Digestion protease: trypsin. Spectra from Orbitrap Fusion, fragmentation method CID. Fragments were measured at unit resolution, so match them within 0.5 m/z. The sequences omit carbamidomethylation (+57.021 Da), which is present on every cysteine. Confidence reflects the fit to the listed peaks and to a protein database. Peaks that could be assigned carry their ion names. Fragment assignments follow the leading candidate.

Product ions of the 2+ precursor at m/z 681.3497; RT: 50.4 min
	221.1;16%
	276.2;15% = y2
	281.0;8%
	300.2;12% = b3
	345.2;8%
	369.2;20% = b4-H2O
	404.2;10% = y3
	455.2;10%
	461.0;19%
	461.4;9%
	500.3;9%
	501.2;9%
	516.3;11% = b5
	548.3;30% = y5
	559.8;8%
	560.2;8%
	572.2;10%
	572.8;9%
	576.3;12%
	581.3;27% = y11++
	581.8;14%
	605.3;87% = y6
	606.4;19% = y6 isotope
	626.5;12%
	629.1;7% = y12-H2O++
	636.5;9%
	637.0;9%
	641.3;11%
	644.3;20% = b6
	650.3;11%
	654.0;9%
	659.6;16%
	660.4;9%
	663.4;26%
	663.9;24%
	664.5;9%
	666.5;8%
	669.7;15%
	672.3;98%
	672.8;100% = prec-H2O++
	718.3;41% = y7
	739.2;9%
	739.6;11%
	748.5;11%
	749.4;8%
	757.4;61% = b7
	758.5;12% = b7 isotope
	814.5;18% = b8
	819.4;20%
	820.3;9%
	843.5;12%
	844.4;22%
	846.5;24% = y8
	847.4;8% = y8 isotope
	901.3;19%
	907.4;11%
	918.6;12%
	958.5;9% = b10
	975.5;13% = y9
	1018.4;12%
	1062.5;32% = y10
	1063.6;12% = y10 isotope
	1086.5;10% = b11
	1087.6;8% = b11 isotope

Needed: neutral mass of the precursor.
1360.685 Da; that is (m/z − 1.00728) times 2.

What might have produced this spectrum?
  SIVSEQLGSGQTR [99%]

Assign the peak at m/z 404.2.
mz=404.2; ion=y3; description=the last 3 residues (QTR), charge 1+

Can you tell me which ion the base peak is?
Peak at m/z 672.8, assigned prec-H2O++: the whole peptide after loss of water.

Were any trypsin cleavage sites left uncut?
None present.

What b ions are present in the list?
b3, b5, b6, b7, b8, b10 and b11.